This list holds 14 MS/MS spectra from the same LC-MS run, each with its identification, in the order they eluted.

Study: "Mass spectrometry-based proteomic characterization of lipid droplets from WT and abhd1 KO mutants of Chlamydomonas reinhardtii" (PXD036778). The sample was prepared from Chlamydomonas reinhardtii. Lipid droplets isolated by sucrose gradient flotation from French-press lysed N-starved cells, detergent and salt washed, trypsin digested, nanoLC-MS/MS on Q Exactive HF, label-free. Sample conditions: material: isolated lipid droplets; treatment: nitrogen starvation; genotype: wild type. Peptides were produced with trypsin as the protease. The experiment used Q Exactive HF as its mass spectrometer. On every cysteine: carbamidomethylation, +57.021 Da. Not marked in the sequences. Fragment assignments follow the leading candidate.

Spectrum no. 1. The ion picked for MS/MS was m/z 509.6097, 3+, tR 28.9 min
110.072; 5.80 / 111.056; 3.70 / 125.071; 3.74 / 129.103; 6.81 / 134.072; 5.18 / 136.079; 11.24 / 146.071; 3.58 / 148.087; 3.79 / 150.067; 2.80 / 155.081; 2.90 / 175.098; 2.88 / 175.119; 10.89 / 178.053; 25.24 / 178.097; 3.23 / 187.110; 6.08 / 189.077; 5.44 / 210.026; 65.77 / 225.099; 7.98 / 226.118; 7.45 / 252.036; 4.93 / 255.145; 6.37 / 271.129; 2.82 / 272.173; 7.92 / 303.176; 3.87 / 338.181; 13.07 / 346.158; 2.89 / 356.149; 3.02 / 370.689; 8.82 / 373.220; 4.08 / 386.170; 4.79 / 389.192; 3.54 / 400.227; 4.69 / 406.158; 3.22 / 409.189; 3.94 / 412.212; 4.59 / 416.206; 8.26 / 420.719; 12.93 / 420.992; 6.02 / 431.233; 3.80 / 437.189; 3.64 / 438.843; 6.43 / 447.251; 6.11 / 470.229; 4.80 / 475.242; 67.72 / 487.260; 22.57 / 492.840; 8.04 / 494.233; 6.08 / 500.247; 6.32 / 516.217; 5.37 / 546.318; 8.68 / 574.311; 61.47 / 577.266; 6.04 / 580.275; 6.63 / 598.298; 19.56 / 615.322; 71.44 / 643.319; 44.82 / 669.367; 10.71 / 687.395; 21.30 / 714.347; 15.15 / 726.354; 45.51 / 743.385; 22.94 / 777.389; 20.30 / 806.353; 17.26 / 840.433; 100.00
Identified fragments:
y7: 840.433
y5: 615.322
b4: 475.242
b5: 574.311
y6-NH3: 726.354
y6: 743.385
y4: 487.260
b6: 687.395
y5-NH3: 598.298
b3: 338.181
y7^2+: 420.719
y1: 175.119
a5: 546.318
b2: 225.099
y2: 272.173
internal-PQ: 226.118
y2-NH3: 255.145
H immonium: 110.072
y7-NH3^2+: 412.212
y3: 373.220
Top hit: SHLHVLPQQNTPR [99%]
Theoretical neutral mass: 1525.8114 Da | Error: -2.7 ppm

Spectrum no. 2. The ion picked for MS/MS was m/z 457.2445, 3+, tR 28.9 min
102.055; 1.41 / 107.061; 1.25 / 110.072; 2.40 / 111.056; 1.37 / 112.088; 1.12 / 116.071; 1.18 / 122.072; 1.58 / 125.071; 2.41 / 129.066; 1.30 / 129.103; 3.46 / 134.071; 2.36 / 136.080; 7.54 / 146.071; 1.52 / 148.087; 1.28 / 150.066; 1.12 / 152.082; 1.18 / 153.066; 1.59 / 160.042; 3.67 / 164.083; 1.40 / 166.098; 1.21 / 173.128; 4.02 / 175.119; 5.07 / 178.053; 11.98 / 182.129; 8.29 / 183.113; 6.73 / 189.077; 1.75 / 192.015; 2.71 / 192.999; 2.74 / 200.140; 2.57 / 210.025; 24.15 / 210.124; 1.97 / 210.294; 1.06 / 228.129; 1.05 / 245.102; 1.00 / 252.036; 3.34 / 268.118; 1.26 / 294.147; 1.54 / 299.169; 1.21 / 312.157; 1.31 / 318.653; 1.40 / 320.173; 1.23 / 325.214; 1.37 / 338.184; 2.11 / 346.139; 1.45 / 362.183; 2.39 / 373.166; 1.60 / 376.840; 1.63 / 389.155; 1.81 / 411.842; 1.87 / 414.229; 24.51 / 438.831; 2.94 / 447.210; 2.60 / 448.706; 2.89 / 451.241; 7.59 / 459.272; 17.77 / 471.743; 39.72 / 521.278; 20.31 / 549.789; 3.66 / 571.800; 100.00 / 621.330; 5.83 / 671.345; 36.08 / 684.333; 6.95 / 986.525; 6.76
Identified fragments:
y10^2+: 571.800
y8^2+: 471.743
y6: 671.345
y7^2+: 414.229
y9^2+: 521.278
y4: 459.272
prec-H2O^3+: 451.241
y11^2+: 621.330
y1: 175.119
a2: 200.140
b2-H2O: 210.124
b3-NH3: 312.157
R-NH3 immonium: 112.088
Top hit: QVTVDRPDVQGR [99%]
Theoretical neutral mass: 1368.7110 Da | Error: +0.5 ppm

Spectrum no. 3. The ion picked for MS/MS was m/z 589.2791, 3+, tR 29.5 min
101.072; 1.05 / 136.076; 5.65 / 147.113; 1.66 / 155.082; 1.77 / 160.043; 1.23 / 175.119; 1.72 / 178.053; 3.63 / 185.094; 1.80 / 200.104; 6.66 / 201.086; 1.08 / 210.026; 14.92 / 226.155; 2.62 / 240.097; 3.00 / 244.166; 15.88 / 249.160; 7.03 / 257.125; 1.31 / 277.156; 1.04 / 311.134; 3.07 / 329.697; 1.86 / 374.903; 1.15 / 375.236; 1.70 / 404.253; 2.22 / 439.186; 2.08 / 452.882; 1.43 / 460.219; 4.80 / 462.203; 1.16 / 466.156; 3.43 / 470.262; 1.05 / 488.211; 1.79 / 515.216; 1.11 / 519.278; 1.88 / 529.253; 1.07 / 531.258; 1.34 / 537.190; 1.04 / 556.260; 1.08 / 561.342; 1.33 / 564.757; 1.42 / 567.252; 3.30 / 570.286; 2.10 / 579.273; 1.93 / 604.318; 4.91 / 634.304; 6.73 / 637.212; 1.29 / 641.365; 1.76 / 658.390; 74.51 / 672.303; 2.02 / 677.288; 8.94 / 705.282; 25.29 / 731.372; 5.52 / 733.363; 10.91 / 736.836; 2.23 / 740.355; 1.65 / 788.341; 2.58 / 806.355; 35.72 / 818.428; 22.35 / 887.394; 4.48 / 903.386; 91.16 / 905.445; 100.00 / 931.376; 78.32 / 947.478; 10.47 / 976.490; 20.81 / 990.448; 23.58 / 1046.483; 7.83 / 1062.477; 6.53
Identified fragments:
y7: 806.355
a2: 249.160
y5: 634.304
Y immonium: 136.076
b5: 604.318
y7-H2O: 788.341
b13-H2O^2+: 736.836
y3: 404.253
y12-H2O^2+: 672.303
y4: 519.278
y1: 147.113
Q immonium: 101.072
b2: 277.156
Top hit: YLQQAEQVGDDDKEK [90%]
Theoretical neutral mass: 1764.8166 Da | Error: -0.7 ppm

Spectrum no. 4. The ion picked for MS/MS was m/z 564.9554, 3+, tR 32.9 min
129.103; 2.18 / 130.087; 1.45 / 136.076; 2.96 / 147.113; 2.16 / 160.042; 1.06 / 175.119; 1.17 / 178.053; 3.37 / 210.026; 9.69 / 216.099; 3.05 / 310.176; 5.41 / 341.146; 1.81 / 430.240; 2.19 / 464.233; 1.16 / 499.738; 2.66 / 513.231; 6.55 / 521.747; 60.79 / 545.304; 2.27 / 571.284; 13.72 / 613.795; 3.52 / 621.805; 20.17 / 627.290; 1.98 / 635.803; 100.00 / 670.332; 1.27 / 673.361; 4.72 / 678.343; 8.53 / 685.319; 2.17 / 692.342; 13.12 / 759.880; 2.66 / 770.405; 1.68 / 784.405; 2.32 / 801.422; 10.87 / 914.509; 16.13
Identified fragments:
b11^2+: 635.803
b9^2+: 521.747
b10^2+: 571.284
b12^2+: 692.342
b9-NH3^2+: 513.231
y2: 310.176
Y immonium: 136.076
y13-H2O^2+: 759.880
y1-H2O: 129.103
b6-NH3: 685.319
y1: 147.113
b11-NH3^2+: 627.290
internal-PQD: 341.146
y1-NH3: 130.087
b8^2+: 464.233
Top hit: RRGACTPQDVEIYK [90%]
Theoretical neutral mass: 1691.8413 Da | Error: +1.8 ppm

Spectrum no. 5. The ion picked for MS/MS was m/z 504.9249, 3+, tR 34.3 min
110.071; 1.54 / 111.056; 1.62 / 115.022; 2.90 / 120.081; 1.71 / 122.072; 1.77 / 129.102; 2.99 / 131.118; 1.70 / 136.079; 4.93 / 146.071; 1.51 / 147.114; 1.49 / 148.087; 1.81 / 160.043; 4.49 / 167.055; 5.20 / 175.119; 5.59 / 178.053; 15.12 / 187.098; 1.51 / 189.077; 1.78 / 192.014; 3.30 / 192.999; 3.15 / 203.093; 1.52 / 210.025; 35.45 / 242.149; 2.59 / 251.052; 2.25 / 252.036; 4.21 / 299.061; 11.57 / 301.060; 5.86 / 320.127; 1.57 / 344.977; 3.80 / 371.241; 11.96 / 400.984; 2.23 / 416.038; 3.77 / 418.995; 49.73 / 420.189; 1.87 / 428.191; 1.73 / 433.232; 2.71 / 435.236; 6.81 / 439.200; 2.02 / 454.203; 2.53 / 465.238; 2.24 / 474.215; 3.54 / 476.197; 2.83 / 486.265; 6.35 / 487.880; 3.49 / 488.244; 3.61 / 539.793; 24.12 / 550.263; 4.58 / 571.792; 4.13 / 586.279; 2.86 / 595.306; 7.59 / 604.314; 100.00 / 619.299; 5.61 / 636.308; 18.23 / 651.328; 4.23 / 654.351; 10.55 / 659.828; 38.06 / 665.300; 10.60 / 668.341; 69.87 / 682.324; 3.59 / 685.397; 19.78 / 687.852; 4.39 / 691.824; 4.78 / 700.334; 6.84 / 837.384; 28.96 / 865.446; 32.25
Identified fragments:
y11-CH4SO^2+: 604.314
y12-CH4SO^2+: 668.341
y8-CH4SO: 865.446
y10-CH4SO^2+: 539.793
y11^2+: 636.308
y3-CH4SO: 371.241
y6-CH4SO: 654.351
y12^2+: 700.334
y3: 435.236
y4-CH4SO: 486.265
y1: 175.119
y12-NH3^2+: 691.824
y4: 550.263
y10^2+: 571.792
y8-CH4SO^2+: 433.232
b2: 242.149
y8^2+: 465.238
Top hit: IQEGRPNPADLM(ox)R [90%]
Theoretical neutral mass: 1511.7515 Da | Error: +0.9 ppm

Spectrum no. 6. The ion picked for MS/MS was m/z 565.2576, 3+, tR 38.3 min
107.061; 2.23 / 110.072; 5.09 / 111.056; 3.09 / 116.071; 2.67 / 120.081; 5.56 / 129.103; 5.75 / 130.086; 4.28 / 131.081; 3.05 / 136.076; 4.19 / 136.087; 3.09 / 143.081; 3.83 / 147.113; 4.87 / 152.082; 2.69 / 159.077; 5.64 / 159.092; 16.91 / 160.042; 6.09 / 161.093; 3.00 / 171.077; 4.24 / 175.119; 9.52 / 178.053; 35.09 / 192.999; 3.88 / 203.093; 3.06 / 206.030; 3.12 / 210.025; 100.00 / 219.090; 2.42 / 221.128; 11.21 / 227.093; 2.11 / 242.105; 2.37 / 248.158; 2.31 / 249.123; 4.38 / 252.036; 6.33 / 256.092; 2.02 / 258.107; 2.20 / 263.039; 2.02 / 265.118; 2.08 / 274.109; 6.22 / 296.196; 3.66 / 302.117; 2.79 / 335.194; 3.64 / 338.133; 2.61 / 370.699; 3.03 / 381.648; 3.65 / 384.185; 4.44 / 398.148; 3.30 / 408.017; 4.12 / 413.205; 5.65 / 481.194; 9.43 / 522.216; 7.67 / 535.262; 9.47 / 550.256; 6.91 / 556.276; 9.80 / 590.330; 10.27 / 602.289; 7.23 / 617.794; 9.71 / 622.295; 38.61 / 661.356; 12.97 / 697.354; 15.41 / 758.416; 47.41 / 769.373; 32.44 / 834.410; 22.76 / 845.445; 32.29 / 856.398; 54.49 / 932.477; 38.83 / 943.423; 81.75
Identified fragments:
y7: 834.410
y6: 697.354
y12^2+: 617.794
y1-H2O: 129.103
b2: 159.077
F immonium: 120.081
H immonium: 110.072
y1: 147.113
y1-NH3: 130.086
y3: 335.194
a2: 131.081
y2-NH3^2+: 116.071
y2: 248.158
b3-H2O: 256.092
Top hit: TGDWNGTGAHTNFSTK [90%]
Theoretical neutral mass: 1692.7492 Da | Error: +1.0 ppm

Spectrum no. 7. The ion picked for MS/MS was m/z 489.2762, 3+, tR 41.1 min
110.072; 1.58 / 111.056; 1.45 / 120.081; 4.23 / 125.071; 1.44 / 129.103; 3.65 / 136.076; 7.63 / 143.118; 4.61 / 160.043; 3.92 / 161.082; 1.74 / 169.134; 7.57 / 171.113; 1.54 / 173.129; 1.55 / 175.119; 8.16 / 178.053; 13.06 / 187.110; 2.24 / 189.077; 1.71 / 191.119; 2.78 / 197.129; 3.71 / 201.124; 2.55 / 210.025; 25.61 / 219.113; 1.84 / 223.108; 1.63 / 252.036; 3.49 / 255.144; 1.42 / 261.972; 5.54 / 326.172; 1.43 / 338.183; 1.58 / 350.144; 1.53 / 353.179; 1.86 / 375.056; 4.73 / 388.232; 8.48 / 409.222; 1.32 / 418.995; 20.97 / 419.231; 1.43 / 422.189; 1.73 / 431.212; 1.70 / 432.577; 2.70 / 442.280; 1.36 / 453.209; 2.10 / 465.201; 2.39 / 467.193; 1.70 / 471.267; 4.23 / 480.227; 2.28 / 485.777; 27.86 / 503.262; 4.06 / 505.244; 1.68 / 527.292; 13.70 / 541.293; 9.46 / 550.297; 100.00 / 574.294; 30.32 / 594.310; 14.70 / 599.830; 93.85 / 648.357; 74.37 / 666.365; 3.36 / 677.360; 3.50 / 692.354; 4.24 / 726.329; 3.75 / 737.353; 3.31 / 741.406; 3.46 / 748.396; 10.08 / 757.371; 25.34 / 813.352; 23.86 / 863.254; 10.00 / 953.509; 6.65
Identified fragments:
y10^2+: 550.297
y11^2+: 599.830
y12^2+: 648.357
y9^2+: 485.777
y5: 527.292
y10-H2O^2+: 541.293
y1: 175.119
internal-VP-CO: 169.134
y9-NH3: 953.509
a2: 143.118
internal-VP: 197.129
y6-NH3: 666.365
y12^3+: 432.577
internal-SL: 201.124
internal-SL-CO: 173.129
b2: 171.113
internal-PVE: 326.172
y2-NH3: 255.144
Top hit: AVPVESSLRPASPR [90%]
Theoretical neutral mass: 1464.8049 Da | Error: +1.3 ppm

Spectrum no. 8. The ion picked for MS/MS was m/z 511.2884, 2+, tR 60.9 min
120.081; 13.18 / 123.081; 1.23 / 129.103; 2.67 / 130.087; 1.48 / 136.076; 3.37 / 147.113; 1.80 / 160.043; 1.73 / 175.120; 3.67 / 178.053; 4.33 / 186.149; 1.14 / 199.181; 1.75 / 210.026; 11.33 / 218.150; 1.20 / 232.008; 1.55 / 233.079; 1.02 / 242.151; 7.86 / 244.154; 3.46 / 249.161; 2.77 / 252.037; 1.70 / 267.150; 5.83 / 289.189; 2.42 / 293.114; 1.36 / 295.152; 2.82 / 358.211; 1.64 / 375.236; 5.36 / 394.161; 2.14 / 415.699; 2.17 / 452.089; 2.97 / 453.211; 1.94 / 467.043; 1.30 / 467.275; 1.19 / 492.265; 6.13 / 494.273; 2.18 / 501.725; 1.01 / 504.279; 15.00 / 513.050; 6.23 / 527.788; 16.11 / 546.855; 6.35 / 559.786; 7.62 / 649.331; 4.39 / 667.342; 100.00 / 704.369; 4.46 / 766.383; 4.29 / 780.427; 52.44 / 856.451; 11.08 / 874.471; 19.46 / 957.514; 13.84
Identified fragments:
y5: 667.342
y6: 780.427
y4: 504.279
b3: 242.151
y3: 375.236
y5-H2O: 649.331
y1: 175.120
Y immonium: 136.076
internal-YET: 394.161
y3-NH3: 358.211
internal-YE: 293.114
Top hit: AGLIYETVR [99%]
Theoretical neutral mass: 1020.5604 Da | Error: +1.8 ppm

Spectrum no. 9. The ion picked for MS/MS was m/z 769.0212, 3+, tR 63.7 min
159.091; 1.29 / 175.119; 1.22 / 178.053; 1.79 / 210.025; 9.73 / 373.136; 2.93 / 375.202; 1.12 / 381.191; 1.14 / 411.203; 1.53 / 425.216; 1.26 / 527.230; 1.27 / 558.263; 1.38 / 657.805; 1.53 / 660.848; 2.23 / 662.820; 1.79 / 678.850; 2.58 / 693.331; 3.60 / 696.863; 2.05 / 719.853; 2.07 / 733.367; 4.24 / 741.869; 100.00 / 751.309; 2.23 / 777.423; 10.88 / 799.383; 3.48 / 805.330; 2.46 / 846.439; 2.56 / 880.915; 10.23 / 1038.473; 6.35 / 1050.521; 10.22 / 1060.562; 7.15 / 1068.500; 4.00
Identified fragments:
y14^2+: 741.869
y16^2+: 880.915
y18^2+: 1038.473
y9-NH3: 1068.500
y15^2+: 799.383
W immonium: 159.091
b4-H2O: 527.230
y1: 175.119
y3: 375.202
Top hit: QTWEYDPAAGTPEQRAEAER [90%]
Theoretical neutral mass: 2304.0407 Da | Error: +0.5 ppm

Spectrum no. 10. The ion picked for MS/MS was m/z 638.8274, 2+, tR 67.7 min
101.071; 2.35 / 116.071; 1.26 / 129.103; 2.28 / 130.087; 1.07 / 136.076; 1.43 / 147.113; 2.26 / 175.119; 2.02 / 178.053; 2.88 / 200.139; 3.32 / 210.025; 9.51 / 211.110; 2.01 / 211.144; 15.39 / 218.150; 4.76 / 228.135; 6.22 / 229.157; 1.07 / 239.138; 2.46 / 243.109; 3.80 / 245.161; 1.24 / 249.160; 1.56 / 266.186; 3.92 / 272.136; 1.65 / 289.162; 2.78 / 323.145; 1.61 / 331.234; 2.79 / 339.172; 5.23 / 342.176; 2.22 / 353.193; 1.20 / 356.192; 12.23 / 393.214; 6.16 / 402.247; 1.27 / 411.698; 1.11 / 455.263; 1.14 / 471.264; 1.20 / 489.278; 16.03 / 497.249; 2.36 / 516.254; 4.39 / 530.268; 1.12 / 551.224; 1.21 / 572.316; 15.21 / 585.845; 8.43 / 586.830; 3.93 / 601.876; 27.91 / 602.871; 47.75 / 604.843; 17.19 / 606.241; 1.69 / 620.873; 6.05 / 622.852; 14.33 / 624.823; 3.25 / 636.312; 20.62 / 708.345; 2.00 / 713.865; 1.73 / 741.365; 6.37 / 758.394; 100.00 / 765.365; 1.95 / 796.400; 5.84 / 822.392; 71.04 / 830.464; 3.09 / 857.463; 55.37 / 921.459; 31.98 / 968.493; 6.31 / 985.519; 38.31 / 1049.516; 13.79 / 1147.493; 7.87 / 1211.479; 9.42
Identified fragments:
y6-CH4SO: 758.394
y6: 822.392
y7-CH4SO: 857.463
y8-CH4SO: 985.519
y7: 921.459
y5: 636.312
y4: 489.278
y5-CH4SO: 572.316
y8: 1049.516
b3: 356.192
b2: 228.135
y8-H2O^2+: 516.254
a2: 200.139
y2: 289.162
Q immonium: 101.071
internal-NQV: 342.176
y1: 175.119
b2-NH3: 211.110
y2-NH3: 272.136
y3: 402.247
y4-H2O: 471.264
b4: 455.263
y6^2+: 411.698
Top hit: LNQVWM(ox)SINR [99%]
Theoretical neutral mass: 1275.6394 Da | Error: +0.7 ppm

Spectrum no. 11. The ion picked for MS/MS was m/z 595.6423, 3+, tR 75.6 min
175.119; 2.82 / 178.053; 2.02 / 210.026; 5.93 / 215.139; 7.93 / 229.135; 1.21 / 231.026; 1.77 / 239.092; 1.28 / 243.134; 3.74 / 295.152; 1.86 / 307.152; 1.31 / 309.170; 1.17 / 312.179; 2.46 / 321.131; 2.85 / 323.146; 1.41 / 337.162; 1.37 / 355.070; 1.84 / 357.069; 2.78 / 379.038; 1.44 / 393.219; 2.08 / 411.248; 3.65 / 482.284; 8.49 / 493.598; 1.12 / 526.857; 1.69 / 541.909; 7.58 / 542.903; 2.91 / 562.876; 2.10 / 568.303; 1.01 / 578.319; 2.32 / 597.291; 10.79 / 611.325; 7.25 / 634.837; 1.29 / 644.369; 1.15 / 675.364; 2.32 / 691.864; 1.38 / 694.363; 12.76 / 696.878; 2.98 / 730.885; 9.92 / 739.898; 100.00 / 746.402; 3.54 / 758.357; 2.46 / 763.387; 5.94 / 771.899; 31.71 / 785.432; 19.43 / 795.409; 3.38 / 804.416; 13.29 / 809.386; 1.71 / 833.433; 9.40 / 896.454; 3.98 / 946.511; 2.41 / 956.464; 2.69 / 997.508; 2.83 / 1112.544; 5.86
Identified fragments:
y13-CH4SO^2+: 739.898
y13^2+: 771.899
y6-CH4SO: 694.363
y4: 482.284
a2: 215.139
y5: 611.325
y13-NH3^2+: 763.387
y10-CH4SO: 1112.544
b2: 243.134
y3: 411.248
y1: 175.119
y8-CH4SO: 956.464
y2: 312.179
y6: 758.357
y2-NH3: 295.152
y7-CH4SO: 809.386
Top hit: IEPLRGVFDM(ox)EAVHR [99%]
Theoretical neutral mass: 1783.9039 Da | Error: +0.6 ppm

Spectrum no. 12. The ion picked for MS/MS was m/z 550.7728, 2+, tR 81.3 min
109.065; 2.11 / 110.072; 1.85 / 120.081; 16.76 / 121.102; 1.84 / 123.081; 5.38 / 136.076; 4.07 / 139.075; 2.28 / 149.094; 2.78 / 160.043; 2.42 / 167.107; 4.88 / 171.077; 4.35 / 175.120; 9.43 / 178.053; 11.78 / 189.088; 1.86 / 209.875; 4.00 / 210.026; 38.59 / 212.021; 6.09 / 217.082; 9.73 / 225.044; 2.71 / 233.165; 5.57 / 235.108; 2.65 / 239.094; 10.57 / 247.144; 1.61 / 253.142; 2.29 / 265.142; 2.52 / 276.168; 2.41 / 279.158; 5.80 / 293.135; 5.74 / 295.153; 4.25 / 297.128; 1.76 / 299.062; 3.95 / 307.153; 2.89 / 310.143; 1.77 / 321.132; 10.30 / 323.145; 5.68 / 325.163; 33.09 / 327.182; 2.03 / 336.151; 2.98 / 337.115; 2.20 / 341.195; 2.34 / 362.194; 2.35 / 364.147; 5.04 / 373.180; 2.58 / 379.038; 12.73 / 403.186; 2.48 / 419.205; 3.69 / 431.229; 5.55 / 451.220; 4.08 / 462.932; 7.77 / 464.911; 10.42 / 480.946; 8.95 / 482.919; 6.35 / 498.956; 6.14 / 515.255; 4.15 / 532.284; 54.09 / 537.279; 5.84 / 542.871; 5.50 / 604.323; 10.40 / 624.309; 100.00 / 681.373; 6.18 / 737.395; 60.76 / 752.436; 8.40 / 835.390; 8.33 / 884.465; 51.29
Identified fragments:
y5: 624.309
y6: 737.395
y7: 884.465
F immonium: 120.081
b2: 217.082
y1: 175.120
y4: 537.279
b3: 364.147
a3: 336.151
internal-SF: 235.108
y3-NH3: 373.180
y2: 276.168
a2: 189.088
Top hit: TDFISFNTR [99%]
Theoretical neutral mass: 1099.5298 Da | Error: +1.1 ppm

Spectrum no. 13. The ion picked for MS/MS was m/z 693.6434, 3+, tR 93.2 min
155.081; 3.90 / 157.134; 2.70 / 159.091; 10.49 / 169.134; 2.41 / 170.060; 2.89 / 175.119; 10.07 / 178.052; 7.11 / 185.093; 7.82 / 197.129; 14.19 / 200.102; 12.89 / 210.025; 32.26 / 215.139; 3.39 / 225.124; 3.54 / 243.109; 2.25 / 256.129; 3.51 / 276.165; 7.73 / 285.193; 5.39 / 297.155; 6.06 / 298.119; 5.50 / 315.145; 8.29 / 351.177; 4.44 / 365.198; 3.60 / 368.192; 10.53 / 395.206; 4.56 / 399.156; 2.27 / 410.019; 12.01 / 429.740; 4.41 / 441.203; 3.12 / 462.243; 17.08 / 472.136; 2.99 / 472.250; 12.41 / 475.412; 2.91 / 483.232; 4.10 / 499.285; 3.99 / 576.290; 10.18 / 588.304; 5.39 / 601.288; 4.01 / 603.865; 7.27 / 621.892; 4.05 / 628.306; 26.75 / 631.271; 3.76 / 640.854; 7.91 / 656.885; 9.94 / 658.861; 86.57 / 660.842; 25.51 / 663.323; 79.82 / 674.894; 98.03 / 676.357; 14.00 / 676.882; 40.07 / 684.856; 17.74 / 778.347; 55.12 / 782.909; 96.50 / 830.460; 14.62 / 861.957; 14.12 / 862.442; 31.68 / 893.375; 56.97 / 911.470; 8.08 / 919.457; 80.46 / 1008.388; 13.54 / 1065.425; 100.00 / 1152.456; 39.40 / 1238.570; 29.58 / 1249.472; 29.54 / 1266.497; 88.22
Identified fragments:
y9: 1065.425
y11: 1266.497
y5: 663.323
y7: 893.375
y6: 778.347
y10: 1152.456
y11-NH3: 1249.472
y3: 462.243
y8: 1008.388
b3: 200.102
W immonium: 159.091
y4: 576.290
y1: 175.119
y2: 276.165
b6: 499.285
Top hit: GAAISVWQNSGDDDSNWTR [99%]
Theoretical neutral mass: 2077.9090 Da | Error: -0.3 ppm

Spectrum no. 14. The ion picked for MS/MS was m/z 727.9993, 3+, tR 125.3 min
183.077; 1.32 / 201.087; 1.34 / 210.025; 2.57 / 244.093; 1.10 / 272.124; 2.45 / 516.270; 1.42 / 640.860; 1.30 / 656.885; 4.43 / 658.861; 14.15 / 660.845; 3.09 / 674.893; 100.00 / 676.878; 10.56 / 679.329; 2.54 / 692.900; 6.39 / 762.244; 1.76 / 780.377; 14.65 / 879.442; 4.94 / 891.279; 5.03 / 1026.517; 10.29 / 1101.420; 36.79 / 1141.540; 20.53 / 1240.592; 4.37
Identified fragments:
y9: 1141.540
y6: 780.377
y8: 1026.517
y7: 879.442
y10: 1240.592
y5: 679.329
b3: 272.124
y4: 516.270
b2: 201.087
b2-H2O: 183.077
Top hit: (ac)-SAAEQGSGPDVDFVTYFGHR [90%]
Theoretical neutral mass: 2180.9763 Da | Error: -0.1 ppm